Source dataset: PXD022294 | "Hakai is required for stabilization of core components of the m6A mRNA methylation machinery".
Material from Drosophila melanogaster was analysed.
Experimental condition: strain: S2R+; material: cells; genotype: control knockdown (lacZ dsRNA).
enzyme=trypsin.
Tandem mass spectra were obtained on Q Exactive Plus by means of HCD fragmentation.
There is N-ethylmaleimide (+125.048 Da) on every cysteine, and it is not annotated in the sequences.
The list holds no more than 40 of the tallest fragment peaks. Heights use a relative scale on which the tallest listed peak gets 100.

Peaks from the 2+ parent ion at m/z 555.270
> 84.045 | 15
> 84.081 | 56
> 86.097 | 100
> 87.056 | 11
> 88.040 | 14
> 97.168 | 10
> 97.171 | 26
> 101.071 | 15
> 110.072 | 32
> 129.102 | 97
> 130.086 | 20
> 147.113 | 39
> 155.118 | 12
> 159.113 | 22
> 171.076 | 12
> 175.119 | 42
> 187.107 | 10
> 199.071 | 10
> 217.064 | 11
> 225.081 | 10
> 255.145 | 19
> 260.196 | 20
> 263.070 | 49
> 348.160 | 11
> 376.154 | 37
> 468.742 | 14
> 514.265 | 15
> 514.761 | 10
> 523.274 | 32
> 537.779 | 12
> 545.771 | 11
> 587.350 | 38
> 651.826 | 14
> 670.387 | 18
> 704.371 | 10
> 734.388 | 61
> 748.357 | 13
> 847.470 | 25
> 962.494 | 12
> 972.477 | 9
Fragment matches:
86.10 → Imm-L/I
129.10 → y(1)-18
734.39 → y(6)
84.08 → Imm-K-17
263.07 → b(2)
147.11 → y(1)
587.35 → y(5)
376.15 → b(3)
523.27 → parent-64^2+
847.47 → y(7)
130.09 → y(1)-17
260.20 → y(2)
670.39 → y(6)-64
84.05 → Imm-Q-17
101.07 → Imm-Q
88.04 → Imm-D
962.49 → y(8)
348.16 → a(3)
199.07 → b(2)-64
Rank 1: M(+15.99)DIM(+15.99)AQQLK (confident)
Monoisotopic mass: 1108.5257 Da | Bond coverage: 6 of 8 | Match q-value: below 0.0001 | Source protein: Uncharacterized protein DmX (Rbcn-3A, Q24593) | Protein positions: 2360-2368 | Order not shown by the fragments: A5-Q7